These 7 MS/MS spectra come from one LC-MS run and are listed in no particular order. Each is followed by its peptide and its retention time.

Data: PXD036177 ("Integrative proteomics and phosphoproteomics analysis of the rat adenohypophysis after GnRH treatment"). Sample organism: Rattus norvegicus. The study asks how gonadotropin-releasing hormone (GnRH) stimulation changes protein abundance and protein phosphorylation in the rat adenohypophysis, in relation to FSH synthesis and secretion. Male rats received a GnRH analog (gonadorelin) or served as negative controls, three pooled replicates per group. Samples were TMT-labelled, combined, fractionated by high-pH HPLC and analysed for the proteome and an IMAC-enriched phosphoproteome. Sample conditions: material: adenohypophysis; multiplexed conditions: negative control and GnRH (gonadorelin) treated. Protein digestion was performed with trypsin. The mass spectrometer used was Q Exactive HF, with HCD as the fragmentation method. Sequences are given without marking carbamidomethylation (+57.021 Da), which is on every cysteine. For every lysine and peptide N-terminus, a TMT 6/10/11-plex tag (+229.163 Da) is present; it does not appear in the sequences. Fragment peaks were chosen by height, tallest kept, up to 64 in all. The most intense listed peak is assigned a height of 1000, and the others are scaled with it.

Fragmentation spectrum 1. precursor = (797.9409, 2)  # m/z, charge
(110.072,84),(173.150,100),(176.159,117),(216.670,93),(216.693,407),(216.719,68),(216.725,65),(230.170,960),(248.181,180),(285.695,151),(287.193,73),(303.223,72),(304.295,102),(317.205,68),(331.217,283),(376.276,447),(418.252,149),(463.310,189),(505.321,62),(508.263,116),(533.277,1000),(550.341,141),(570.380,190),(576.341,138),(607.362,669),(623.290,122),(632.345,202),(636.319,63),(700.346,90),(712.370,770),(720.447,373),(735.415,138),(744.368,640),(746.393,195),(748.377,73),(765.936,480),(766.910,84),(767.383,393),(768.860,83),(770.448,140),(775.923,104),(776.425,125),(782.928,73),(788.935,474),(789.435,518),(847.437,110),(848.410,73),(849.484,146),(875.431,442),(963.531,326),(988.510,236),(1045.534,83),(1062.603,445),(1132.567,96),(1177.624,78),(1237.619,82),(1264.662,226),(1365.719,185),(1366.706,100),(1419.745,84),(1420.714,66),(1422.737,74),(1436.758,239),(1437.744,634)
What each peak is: [(533.277, "b3"), (230.170, "cleaved tag"), (607.362, "y4"), (789.435, "parent-NH3^2"), (788.935, "parent-H2O^2"), (376.276, "y1"), (1062.603, "y8"), (875.431, "b6"), (720.447, "y5"), (963.531, "y7"), (331.217, "b1"), (988.510, "b7"), (1264.662, "y10"), (632.345, "b4"), (746.393, "b5"), (463.310, "y2"), (418.252, "b2"), (849.484, "y6"), (550.341, "y3"), (847.437, "a6"), (1132.567, "b9"), (1045.534, "b8"), (1177.624, "y9"), (303.223, "a1")]
Top hit: TSDVNEIGSSK
Chance of being right: 0.99
Eluted at 23.7 min

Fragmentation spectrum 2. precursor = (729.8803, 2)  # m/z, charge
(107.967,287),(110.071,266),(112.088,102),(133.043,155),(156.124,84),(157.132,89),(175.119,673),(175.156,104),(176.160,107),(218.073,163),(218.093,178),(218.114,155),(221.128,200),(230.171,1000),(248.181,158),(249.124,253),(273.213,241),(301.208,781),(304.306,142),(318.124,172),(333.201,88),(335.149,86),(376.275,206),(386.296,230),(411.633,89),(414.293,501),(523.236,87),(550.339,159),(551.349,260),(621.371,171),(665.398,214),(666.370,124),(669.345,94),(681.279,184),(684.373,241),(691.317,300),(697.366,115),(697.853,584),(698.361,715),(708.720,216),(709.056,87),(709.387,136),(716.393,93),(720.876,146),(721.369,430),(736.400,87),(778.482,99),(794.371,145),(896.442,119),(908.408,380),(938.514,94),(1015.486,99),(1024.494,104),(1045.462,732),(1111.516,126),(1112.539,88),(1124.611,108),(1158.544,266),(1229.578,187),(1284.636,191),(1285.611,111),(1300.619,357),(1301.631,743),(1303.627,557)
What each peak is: [(230.171, "cleaved tag"), (301.208, "b1"), (1045.462, "y8"), (175.119, "y1"), (414.293, "b2"), (721.369, "parent-NH3^2"), (908.408, "y7"), (110.071, "immonium H"), (1158.544, "y9"), (551.349, "b3"), (273.213, "a1"), (386.296, "a2"), (665.398, "b4"), (1284.636, "b9"), (681.279, "y5"), (318.124, "y2-NH3"), (133.043, "immonium C(cam)"), (720.876, "parent-H2O^2"), (794.371, "y6"), (1124.611, "b8"), (112.088, "immonium R-NH3"), (778.482, "b5"), (938.514, "b6"), (523.236, "y8^2"), (335.149, "y2")]
Top hit: AIHNICSVCR
Chance of being right: 0.99
Eluted at 19.5 min

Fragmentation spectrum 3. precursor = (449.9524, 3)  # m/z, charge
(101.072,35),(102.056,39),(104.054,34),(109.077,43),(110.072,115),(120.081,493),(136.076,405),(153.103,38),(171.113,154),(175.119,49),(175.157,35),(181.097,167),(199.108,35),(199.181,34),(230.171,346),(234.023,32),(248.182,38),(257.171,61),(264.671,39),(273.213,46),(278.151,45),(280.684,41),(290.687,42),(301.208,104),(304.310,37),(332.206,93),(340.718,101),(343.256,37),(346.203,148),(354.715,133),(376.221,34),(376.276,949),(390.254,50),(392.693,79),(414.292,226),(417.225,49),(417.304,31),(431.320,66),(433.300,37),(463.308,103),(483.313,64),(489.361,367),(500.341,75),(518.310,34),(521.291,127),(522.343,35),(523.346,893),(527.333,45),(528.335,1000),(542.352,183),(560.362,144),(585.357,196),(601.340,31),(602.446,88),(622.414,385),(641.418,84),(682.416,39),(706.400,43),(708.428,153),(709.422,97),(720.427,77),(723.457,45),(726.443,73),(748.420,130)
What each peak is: [(528.335, "b3"), (376.276, "y1"), (523.346, "y2"), (120.081, "immonium F"), (622.414, "y3"), (230.171, "cleaved tag"), (414.292, "b2"), (181.097, "internal-PT-H2O"), (171.113, "internal-PT-CO"), (708.428, "b5-H2O"), (301.208, "b1"), (500.341, "a3"), (726.443, "b5"), (273.213, "a1"), (723.457, "y4"), (199.108, "internal-PT")]
Top hit: ALNPTVFK
Chance of being right: 0.99
Eluted at 42.3 min

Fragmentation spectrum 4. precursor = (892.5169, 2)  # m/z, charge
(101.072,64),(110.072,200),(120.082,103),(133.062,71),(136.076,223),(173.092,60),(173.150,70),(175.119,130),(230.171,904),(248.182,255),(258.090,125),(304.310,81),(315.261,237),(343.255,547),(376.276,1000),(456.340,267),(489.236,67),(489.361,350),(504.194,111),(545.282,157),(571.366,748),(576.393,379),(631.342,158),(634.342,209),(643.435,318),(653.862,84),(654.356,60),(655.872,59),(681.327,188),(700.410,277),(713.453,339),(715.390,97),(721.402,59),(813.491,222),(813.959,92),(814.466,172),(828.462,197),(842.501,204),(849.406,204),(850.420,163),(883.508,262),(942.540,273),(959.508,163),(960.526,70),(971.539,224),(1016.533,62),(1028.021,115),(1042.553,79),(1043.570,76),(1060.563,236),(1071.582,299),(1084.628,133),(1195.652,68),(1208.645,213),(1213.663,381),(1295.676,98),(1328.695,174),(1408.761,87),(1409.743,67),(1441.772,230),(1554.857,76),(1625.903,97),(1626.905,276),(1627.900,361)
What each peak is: [(376.276, "y1"), (230.171, "cleaved tag"), (571.366, "b3"), (343.255, "b1"), (1213.663, "y8"), (576.393, "y3"), (489.361, "y2"), (713.453, "y4"), (1071.582, "b7"), (700.410, "b4"), (942.540, "b6"), (456.340, "b2"), (883.508, "parent-H2O^2"), (315.261, "a1"), (1441.772, "y10"), (971.539, "y6"), (813.491, "b5"), (1208.645, "b8"), (842.501, "y5"), (110.072, "immonium H"), (1328.695, "y9"), (1084.628, "y7"), (1295.676, "b9"), (1408.761, "b10"), (1195.652, "y8-H2O"), (721.402, "y10^2")]
Top hit: ILDEIEEHSIK
Chance of being right: 0.99
Eluted at 46.0 min

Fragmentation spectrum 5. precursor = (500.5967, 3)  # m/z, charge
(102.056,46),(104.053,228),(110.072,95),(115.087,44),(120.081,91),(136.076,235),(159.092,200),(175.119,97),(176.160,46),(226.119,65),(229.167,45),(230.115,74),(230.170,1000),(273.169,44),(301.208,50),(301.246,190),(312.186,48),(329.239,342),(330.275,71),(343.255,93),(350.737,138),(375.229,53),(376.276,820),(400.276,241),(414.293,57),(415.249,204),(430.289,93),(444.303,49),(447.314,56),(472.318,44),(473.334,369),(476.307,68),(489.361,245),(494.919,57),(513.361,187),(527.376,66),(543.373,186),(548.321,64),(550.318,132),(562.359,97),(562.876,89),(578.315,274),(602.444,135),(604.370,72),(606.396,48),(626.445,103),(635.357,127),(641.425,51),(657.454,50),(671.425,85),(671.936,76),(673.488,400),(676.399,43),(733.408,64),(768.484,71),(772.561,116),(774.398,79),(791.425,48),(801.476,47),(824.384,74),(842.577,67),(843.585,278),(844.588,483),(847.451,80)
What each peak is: [(230.170, "cleaved tag"), (376.276, "y1"), (578.315, "b3"), (136.076, "immonium Y"), (104.053, "immonium M"), (415.249, "b2"), (159.092, "immonium W"), (550.318, "a3"), (562.359, "y2"), (774.398, "y4-NH3"), (824.384, "b5"), (494.919, "parent-NH3^3"), (301.208, "b1"), (791.425, "y4"), (273.169, "y2-NH3^2"), (676.399, "y3")]
Top hit: ANYMDNWK
Chance of being right: 0.99
Eluted at 36.5 min

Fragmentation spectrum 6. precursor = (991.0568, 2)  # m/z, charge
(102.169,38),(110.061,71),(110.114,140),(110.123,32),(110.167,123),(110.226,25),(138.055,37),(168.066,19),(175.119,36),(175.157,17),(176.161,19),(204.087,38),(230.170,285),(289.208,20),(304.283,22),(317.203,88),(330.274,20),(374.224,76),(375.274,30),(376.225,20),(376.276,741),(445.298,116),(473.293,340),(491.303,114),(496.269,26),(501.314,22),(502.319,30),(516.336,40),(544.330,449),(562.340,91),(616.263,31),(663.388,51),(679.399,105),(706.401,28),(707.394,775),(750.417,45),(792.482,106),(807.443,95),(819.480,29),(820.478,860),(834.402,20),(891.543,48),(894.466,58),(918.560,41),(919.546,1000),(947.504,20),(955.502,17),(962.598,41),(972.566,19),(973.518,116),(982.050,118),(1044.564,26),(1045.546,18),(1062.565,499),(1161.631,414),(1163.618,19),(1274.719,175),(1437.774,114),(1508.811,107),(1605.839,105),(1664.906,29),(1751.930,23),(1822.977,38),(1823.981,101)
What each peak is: [(919.546, "b7"), (820.478, "b6"), (707.394, "b5"), (376.276, "y1"), (1062.565, "y9"), (544.330, "b4"), (1161.631, "y10"), (473.293, "b3"), (230.170, "cleaved tag"), (1274.719, "y11"), (982.050, "parent-H2O^2"), (973.518, "y8-H2O"), (445.298, "a3"), (1437.774, "y12"), (491.303, "y2"), (1508.811, "y13"), (792.482, "a6"), (1605.839, "b15"), (679.399, "a5"), (807.443, "y6"), (562.340, "y3"), (317.203, "b1"), (374.224, "b2"), (894.466, "y7"), (663.388, "y4"), (750.417, "y5"), (516.336, "a4"), (1664.906, "y15"), (496.269, "y8^2"), (289.208, "a1"), (376.225, "internal-YIV"), (972.566, "b8-H2O"), (1045.546, "y9-NH3")]
Top hit: SGVAYIVAPSGSTADK
Chance of being right: 0.99
Eluted at 37.0 min

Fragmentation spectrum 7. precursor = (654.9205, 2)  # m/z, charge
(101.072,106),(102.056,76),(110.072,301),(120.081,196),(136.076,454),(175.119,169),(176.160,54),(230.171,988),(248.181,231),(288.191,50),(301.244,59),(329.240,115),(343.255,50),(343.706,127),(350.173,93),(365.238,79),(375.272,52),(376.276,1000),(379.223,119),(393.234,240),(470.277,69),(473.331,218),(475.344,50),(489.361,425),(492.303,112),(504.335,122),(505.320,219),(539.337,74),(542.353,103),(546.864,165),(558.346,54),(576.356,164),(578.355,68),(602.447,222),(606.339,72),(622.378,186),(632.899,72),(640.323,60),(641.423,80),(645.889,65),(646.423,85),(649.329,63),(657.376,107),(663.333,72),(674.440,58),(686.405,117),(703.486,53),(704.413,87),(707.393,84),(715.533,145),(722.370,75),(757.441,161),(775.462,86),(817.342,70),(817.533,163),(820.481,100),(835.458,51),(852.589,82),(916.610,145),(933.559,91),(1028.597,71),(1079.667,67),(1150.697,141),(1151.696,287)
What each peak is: [(376.276, "y1"), (230.171, "cleaved tag"), (136.076, "immonium Y"), (489.361, "y2"), (393.234, "b1"), (602.447, "y3"), (817.533, "y5"), (916.610, "y6"), (492.303, "b2"), (820.481, "b5"), (933.559, "b6"), (707.393, "b4"), (365.238, "a1"), (606.339, "b3"), (578.355, "a3"), (703.486, "y4")]
Top hit: YVNTLLK
Chance of being right: 0.99
Eluted at 41.3 min